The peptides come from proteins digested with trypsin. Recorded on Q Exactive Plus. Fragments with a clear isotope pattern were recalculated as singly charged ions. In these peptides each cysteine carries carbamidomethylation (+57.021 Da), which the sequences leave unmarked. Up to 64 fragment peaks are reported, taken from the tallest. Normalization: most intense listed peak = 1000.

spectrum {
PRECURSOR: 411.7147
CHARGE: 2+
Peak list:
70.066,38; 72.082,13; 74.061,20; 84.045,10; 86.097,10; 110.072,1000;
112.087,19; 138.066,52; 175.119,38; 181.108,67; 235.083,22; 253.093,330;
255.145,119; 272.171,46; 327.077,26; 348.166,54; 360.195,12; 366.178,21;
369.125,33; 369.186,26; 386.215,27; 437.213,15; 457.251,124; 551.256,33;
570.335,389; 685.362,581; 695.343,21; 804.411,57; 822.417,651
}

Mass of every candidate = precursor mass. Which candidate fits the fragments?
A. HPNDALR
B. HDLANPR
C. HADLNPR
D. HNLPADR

The answer is HDLANPR, option B.

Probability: 99%
Peaks accounted for: 70.066 immonium P | 86.097 immonium L/I | 110.072 immonium H | 112.087 immonium R-NH3 | 175.119 y1 | 235.083 b2-H2O | 253.093 b2 | 255.145 y2-NH3 | 272.171 y2 | 348.166 b3-H2O | 366.178 b3 | 369.186 y3-NH3 | 386.215 y3 | 437.213 b4 | 457.251 y4 | 551.256 b5 | 570.335 y5 | 685.362 y6 | 822.417 precursor